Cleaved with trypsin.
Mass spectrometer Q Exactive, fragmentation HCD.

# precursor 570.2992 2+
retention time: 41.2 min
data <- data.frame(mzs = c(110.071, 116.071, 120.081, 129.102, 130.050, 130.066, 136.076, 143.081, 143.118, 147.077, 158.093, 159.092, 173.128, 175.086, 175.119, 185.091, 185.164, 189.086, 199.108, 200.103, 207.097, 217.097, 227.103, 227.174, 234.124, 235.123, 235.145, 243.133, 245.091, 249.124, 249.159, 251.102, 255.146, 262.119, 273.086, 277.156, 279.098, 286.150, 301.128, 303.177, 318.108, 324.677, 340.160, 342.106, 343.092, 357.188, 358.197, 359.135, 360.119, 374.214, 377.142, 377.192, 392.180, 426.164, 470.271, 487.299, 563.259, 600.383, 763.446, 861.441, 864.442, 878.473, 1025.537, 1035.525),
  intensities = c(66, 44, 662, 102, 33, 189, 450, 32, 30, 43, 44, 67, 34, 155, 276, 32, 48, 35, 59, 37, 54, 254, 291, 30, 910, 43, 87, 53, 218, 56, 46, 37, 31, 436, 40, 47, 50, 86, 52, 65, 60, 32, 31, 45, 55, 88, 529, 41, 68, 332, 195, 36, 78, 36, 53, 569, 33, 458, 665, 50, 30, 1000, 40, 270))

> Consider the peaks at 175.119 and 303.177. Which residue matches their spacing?
Peak-to-peak difference 128.058; matches glutamine (Q), residue mass 128.059.

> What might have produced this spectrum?
NFDYLLAQR [almost certain]

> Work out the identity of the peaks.
mz,ion
878.473,y7
234.124,a2
763.446,y6
120.081,immonium F
487.299,y4
600.383,y5
136.076,immonium Y
262.119,b2
374.214,y3
175.119,y1
245.091,b2-NH3
377.142,b3
357.188,y3-NH3
286.150,y2-NH3
392.180,int DYL
360.119,b3-NH3
303.177,y2
470.271,y4-NH3
861.441,y7-NH3
279.098,int DY
277.156,int YL
249.159,int YL-CO
158.093,y1-NH3
359.135,b3-H2O
1025.537,y8
251.102,int DY-CO
200.103,int AQ
426.164,int FDY
227.174,int LL

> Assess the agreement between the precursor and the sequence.
Calculated m/z: 570.2958; error: +5.9 ppm.

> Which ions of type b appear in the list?
b2 and b3.